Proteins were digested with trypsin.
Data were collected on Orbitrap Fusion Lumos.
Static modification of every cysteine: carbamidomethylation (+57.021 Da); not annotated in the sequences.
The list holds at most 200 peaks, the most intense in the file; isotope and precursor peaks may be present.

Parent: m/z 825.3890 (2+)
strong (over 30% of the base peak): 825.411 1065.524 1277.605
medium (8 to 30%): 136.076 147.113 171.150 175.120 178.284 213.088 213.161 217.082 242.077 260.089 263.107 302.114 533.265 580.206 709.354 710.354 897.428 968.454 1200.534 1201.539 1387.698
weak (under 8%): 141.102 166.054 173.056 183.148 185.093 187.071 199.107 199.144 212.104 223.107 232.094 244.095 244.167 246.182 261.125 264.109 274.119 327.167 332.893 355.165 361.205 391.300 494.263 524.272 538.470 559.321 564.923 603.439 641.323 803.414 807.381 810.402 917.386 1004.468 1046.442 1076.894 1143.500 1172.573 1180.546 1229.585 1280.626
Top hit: DGSLPDPASTTNAEFK - 99%
Monoisotopic mass: 1648.7580 Da; Mass error: +3.3 ppm; Matched intensity: 35%; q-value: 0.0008; Measured neutral mass: 1648.763 Da; Order taken from the database: D1-G2, P7-A8, T11-N12, A13-F15
Fragment annotation:
147.113,y1
173.056,b2
185.093,int. PD-CO
213.088,int. PD
232.094,a3
242.077,b3-H2O
260.089,b3
355.165,b4-H2O
494.263,y4
533.265,y10++
709.354,y6
810.402,y7
897.428,y8
1065.524,y10
1180.546,y11
1277.605,y12